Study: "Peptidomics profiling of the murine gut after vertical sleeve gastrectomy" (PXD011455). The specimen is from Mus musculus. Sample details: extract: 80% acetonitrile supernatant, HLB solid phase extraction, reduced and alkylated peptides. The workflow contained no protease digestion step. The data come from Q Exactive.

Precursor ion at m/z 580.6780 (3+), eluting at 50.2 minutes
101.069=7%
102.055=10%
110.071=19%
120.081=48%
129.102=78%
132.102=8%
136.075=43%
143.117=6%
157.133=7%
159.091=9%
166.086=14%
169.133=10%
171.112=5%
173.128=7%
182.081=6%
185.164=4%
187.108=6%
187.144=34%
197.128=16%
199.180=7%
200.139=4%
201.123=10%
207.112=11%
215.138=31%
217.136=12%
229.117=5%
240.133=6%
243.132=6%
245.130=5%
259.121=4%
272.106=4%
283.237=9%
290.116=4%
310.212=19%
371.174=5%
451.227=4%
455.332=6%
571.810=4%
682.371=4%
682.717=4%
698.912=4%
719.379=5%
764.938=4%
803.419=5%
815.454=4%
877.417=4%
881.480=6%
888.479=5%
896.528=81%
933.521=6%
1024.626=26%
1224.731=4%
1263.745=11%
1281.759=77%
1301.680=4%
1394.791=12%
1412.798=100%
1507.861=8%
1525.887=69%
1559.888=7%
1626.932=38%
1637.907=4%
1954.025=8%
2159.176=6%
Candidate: ITIMGTVKPNANRIVL
Chance of being right: 0.99
Precursor error: -0.3 ppm
Bond coverage: 8 of 15
Protein match: Galectin-3 (Lgals3, P16110)
Position in protein: 146-161
Order not shown by the fragments: T6-V7, P9-V15
Peak assignments: y1 (132.102) | internal-TV-CO (173.128) | a2 (187.144) | b2-H2O (197.128) | internal-TV (201.123) | b2 (215.138) | internal-IM-CO (217.136) | internal-IM (245.130) | internal-MGT-H2O (272.106) | internal-MGT (290.116) | b3-H2O (310.212) | y8 (896.528) | y9 (1024.626) | y11 (1224.731) | y12-H2O (1263.745) | y12 (1281.759) | y13-H2O (1394.791) | y13 (1412.798) | y14-H2O (1507.861) | y14 (1525.887) | y15 (1626.932)